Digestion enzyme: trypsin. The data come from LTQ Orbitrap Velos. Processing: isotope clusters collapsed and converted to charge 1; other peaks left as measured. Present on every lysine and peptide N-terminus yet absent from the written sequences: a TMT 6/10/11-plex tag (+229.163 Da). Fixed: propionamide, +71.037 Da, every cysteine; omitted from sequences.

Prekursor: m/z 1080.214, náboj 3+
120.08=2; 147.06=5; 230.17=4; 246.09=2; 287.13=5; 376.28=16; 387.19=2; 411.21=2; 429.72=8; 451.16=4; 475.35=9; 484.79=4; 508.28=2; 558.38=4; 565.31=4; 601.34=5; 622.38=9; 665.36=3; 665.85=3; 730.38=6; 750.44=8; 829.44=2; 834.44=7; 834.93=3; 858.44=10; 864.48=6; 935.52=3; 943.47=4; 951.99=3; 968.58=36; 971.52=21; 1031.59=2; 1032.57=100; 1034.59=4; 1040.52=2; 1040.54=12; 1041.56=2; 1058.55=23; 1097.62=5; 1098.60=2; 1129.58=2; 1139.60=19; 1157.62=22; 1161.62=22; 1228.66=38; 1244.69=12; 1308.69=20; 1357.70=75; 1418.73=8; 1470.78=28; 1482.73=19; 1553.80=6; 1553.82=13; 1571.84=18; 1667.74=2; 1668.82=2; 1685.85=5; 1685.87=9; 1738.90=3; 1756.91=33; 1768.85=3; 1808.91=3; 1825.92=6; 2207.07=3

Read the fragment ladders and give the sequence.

With a charge of 3+, the precursor at m/z 1080.214 amounts to 3237.620 Da as a neutral molecule.

y ions in order from the C-terminus, measured from water plus a proton (19.018):
y1 376.28: +357.26 = K(+229.16)
y2 475.35: +99.07 = V
y3 622.38: +147.03 = M(+15.99)
y4 750.44: +128.06 = Q
y5 864.48: +114.04 = N
y6 935.52: +71.04 = A
y7 1032.57: +97.05 = P
y8 1161.62: +129.05 = E
y9 1308.69: +147.07 = F
y10 1482.73: +174.04 = C(+71.04)
y ion 1768.85: +286.12 = a stretch of undetermined residues
From the end of the y ladder to the whole peptide (MH+): 1469.78 = a stretch of undetermined residues

b ions in order from the N-terminus, measured from a proton (1.007):
b ion 601.34: +600.33 = a stretch of undetermined residues
b ion 730.38: +129.04 = E
b ion 858.44: +128.06 = Q
b ion 971.52: +113.08 = L/I
b ion 1058.55: +87.03 = S
b ion 1157.62: +99.07 = V
b ion 1228.66: +71.04 = A
b ion 1357.70: +129.04 = E
b ion 1470.78: +113.08 = L/I
b ion 1571.84: +101.06 = T
b ion 1685.87: +114.03 = N
b ion 1756.91: +71.04 = A
b ion 2207.07: +450.16 = a stretch of undetermined residues

Putting the steps together: (600.33 Da)EQLSVAELTNACFEPANQM(+15.99)VK. This is not a full sequence. L is written for L/I.

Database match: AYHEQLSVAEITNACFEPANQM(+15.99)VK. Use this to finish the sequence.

Gap 600.33 -> (+229.16)-AYH (600.322)
Whole peptide: calculated 3237.620 Da, measured 3237.620.

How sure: 99%
Labelled peaks: 1032.57 (y7), 1357.70 (b10), 1228.66 (b9), 968.58 (y7-CH4SO), 1756.91 (b14), 1470.78 (b11), 1058.55 (b7), 1157.62 (b8), 1161.62 (y8), 971.52 (b6), 1308.69 (y9), 1139.60 (b8-H2O), 1482.73 (y10), 1571.84 (b12), 376.28 (y1), 1553.82 (b12-H2O), 1040.54 (b7-H2O), 1244.69 (y9-CH4SO), 858.44 (b5), 1685.87 (b13), 475.35 (y2), 622.38 (y3), 429.72 (b5²⁺), 750.44 (y4), 1418.73 (y10-CH4SO), 834.44 (b13-H2O²⁺), 864.48 (y5), 730.38 (b4), 601.34 (b3), 287.13 (int TNA), 1097.62 (y8-CH4SO), 451.16 (int CFE), 558.38 (y3-CH4SO), 230.17 (cleaved tag), 2207.07 (b17), 1738.90 (b14-H2O), 834.93 (b13-NH3²⁺), 935.52 (y6), 1768.85 (y13), 508.28 (y7-NH3²⁺), 120.08 (immonium F), 246.09 (int AC)